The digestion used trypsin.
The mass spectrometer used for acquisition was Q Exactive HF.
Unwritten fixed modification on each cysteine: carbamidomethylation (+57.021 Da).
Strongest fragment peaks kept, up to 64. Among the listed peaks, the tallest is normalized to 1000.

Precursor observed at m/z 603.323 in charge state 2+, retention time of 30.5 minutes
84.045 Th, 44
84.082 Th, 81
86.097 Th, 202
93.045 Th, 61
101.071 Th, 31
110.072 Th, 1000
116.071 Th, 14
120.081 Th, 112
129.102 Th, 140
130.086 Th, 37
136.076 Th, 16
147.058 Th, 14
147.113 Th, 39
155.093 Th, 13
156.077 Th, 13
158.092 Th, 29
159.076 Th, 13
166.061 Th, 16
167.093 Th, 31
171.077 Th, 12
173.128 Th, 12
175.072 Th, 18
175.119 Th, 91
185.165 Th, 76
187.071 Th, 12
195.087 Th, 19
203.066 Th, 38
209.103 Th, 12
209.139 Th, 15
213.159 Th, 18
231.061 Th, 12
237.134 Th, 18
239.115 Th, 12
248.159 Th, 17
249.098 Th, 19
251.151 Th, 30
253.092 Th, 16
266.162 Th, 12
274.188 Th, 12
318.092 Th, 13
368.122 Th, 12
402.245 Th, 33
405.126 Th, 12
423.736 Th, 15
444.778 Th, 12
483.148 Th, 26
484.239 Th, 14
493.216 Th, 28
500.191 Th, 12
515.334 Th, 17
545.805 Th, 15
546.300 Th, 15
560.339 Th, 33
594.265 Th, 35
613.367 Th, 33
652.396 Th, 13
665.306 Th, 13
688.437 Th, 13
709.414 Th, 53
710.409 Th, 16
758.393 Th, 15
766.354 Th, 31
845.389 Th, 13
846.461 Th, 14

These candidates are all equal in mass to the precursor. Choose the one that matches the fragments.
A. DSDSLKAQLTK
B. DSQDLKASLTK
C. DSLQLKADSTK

DSDSLKAQLTK, option A. Matches (b and y ions) = 10 for A, 5 for B and 4 for C.

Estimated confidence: 0.99
Peak assignments: 86.10 is imm(L/I) | 129.10 is y1-H2O | 84.08 is imm(K-NH3) | 84.05 is imm(Q-NH3) | 147.11 is y1 | 203.07 is b2 | 130.09 is y1-NH3 | 560.34 is y5 | 101.07 is imm(Q) | 175.07 is a2 | 248.16 is y2 | 545.81 is y10^2+ | 845.39 is b8 | 688.44 is y6 | 318.09 is b3 | 405.13 is b4 | 500.19 is b5-H2O | 444.78 is y8^2+